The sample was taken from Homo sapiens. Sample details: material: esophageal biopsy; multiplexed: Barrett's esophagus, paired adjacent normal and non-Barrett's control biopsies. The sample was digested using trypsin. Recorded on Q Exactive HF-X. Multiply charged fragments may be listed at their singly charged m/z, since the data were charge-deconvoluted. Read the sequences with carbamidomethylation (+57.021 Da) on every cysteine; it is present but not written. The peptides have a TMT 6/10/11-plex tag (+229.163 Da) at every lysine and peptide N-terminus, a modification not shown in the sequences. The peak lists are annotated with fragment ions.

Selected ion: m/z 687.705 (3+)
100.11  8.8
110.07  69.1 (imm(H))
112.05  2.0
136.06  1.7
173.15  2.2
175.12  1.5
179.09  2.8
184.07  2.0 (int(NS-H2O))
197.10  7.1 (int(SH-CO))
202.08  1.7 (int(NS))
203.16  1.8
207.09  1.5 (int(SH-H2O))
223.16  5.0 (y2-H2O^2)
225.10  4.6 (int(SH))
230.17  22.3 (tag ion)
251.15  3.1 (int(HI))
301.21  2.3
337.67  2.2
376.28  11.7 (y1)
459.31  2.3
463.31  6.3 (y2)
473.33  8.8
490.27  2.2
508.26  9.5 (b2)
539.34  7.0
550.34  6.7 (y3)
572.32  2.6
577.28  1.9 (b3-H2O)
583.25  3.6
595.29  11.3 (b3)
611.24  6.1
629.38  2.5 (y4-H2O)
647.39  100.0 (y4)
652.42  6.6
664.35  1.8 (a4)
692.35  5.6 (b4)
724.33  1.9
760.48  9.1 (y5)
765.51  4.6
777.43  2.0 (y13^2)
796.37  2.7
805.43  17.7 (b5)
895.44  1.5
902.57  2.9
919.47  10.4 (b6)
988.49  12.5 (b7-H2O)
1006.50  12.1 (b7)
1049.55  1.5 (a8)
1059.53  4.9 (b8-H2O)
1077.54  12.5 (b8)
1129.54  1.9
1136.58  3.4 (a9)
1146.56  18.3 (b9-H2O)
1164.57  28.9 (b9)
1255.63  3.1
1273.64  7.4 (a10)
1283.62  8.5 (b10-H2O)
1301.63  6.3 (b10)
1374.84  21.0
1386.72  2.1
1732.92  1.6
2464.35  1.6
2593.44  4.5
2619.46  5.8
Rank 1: YDSPINSASHIPSSK (99%)
Modified residues: only the fixed ones
Elemental formula: C85[13C]8H147N21[15N]2O29
Share of listed intensity explained: 78%
Backbone bonds with an ion: 13 of 14
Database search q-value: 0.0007
Order taken from the database: Y1-D2